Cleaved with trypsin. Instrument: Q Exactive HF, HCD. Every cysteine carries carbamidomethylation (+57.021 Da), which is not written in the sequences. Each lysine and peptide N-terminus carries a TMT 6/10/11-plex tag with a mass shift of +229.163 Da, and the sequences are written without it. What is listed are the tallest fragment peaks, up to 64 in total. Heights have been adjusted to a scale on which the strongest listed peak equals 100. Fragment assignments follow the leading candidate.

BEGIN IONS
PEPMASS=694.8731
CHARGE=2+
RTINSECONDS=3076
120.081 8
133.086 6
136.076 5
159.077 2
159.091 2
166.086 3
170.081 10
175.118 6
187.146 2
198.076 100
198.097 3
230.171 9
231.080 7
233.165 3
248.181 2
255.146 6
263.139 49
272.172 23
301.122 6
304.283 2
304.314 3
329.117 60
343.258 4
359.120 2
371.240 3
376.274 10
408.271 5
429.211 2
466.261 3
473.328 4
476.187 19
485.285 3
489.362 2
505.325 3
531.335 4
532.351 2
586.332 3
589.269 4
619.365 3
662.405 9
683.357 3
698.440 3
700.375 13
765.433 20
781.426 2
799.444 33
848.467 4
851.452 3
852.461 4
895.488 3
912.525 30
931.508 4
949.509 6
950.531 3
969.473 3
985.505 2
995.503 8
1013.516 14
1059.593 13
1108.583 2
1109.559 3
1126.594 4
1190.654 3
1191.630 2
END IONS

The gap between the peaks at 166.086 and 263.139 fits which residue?
A residue mass of 97.053, that of proline (P), matches the observed gap of 97.053.

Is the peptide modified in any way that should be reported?
Yes, the peptide bears oxidation on M6.

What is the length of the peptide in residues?
10 residues.

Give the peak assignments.
166.09 [y1], 263.14 [y2], 343.26 [b1], 531.34 [b3], 765.43 [b5], 1013.52 [b7], 1126.59 [b8], 848.47 [b6-CH4SO], 995.50 [b7-H2O], 1108.58 [b8-H2O], 120.08 [immonium F], 136.08 [immonium Y], 230.17 [cleaved tag]

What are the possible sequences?
1) LTSYAM(+15.99)TIPF, secure, 99%

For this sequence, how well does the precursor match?
Theory gives m/z 694.8703; the error is then +4.0 ppm.

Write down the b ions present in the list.
b1, b3, b5, b7 and b8.

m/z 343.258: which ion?
m/z 343.258 is assigned as b1, that is, the first residue (L), charge 1+.

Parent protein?
Trifunctional enzyme subunit alpha, mitochondrial (Hadha, Q64428), residues 268 to 277.